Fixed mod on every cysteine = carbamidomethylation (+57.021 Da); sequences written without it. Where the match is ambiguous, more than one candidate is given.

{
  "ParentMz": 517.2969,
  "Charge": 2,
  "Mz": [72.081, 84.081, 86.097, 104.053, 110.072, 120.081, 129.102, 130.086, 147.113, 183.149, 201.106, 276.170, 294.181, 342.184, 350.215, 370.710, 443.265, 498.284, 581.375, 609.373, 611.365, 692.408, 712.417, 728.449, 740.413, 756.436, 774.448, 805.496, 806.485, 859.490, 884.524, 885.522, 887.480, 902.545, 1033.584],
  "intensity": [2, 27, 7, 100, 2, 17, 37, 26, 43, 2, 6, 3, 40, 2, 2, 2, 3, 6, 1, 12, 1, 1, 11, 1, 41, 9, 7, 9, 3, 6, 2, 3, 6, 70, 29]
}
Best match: MPLRLEFK
ID confidence: 0.99
Formula: C48H80N12O11S
Calculated monoisotopic mass: 1032.5790 Da
Error: +0.2 ppm
Matched intensity: 96%
Backbone bonds with an ion: 7 of 7
Protein: DNA polymerase sliding clamp (pcn, A0A060HU81)
Location: 226-233
Measured neutral mass: 1032.579 Da
Residues whose order the peaks leave open: none
Assigned peaks:
| m/z | ion |
|---|---|
| 84.081 | Imm-K-NH3 |
| 86.097 | Imm-L/I |
| 104.053 | Imm-M |
| 120.081 | Imm-F |
| 129.102 | y1-H2O |
| 130.086 | y1-NH3 |
| 147.113 | y1 |
| 201.106 | a2 |
| 276.170 | y2-H2O |
| 294.181 | y2 |
| 342.184 | b3 |
| 370.710 | b6 2+ |
| 443.265 | y7-NH3 2+ |
| 498.284 | b4 |
| 609.373 | internal-PLRLE |
| 611.365 | b5 |
| 692.408 | y5 |
| 712.417 | a6 |
| 740.413 | b6 |
| 756.436 | internal-PLRLEF |
| 805.496 | y6 |
| 859.490 | a7 |
| 885.522 | y7-NH3 |
| 887.480 | b7 |
| 902.545 | y7 |
| 1033.584 | p |

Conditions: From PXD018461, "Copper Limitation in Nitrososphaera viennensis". Source species: Nitrososphaera viennensis EN76. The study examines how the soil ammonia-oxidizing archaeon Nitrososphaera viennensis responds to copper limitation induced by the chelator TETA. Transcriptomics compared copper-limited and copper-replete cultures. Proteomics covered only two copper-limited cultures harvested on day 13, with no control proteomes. Protease used: trypsin. The spectra were recorded on Q Exactive Plus. These are deconvoluted peaks, so an ion of higher charge, the precursor included, can appear at its 1+ m/z.